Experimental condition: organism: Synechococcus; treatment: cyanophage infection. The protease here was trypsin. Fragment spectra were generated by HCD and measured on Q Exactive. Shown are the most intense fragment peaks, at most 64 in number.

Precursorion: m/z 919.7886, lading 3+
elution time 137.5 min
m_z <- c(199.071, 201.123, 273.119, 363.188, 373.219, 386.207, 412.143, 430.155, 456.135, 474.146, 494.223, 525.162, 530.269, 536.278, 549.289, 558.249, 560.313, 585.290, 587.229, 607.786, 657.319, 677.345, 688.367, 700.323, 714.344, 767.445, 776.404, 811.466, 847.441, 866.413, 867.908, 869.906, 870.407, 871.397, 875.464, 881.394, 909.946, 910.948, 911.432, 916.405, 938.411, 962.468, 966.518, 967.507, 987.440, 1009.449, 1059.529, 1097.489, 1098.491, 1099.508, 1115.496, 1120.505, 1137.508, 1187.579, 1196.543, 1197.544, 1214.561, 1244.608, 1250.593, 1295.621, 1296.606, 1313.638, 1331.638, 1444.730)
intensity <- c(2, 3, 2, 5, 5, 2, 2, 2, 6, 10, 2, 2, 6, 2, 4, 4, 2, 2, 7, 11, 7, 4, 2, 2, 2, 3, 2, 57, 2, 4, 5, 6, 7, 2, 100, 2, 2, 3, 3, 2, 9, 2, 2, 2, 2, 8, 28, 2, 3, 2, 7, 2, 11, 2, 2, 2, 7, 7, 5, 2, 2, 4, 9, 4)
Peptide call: VSIANDNSDAQVVISGQPDAVQSVSEK [very high]
Modified residues: none
Calculated mass: 2756.3464 Da
Explained intensity: 28%
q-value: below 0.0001
Precursor neutral mass: 2756.344 Da
Marked peaks: 273.12 = SGQ internal | 363.19 = y3 | 530.27 = y10^2+ | 549.29 = y5 | 585.29 = y11-18^2+ | 657.32 = y13-18^2+ | 677.35 = y6 | 714.34 = b7 | 776.40 = y7 | 847.44 = y8 | 916.41 = b9 | 962.47 = y9 | 987.44 = b10 | 1059.53 = y10 | 1097.49 = b11-18 | 1098.49 = b11-17 | 1115.50 = b11 | 1187.58 = y11 | 1196.54 = b12-18 | 1197.54 = b12-17 | 1214.56 = b12 | 1244.61 = y12 | 1295.62 = b13-18 | 1296.61 = b13-17 | 1313.64 = b13 | 1331.64 = y13 | 1444.73 = y14